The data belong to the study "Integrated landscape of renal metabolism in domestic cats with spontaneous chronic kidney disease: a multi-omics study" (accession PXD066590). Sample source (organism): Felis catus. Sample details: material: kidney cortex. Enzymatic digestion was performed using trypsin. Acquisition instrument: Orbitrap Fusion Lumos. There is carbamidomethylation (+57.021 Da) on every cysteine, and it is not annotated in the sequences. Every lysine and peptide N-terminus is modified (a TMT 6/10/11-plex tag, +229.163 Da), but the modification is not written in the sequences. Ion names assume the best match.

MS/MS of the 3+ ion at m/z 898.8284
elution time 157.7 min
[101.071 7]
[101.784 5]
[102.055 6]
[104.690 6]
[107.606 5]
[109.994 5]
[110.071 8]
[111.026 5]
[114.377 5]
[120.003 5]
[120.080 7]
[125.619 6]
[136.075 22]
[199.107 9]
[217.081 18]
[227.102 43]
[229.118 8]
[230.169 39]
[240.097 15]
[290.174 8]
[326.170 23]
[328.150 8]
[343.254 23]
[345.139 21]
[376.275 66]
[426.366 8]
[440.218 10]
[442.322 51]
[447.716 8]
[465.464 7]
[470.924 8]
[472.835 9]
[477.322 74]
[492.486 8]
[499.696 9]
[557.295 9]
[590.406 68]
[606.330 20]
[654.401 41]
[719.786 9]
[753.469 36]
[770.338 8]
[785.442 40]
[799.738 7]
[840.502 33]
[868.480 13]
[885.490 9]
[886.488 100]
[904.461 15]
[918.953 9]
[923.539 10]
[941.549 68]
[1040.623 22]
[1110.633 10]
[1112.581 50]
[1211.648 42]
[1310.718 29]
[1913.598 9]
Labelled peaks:
376.28 y1 +K
477.32 y2 +T
590.41 y3 +L
753.47 y4 +Y
840.50 y5 +S
941.55 y6 +T
1040.62 y7 +V
343.25 b1 +L
442.32 b2 +V
654.40 b4 +PN(deam)
785.44 b5 +M
886.49 b6 +T
1112.58 b8 +PE
1211.65 b9 +V
1310.72 b10 +V
923.54 y6-H2O
868.48 b6-H2O
199.11 int TP
217.08 int SE
227.10 int PE
229.12 int EV
326.17 int PEV
328.15 int TPE
345.14 int SEQ
101.07 imm. Q
102.06 imm. E
136.08 imm. Y
230.17 intact tag
Candidate: LVPN(deam)MTPEVVSEQVTSYLTK 98%
Calculated monoisotopic mass: 2693.4603 Da
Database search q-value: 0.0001
From protein: Cytosolic non-specific dipeptidase (CNDP2, A0ABI7X4T6)
Species: Felis catus
Residues the ladder does not order: P3-N4, P7-E8, S11-Q13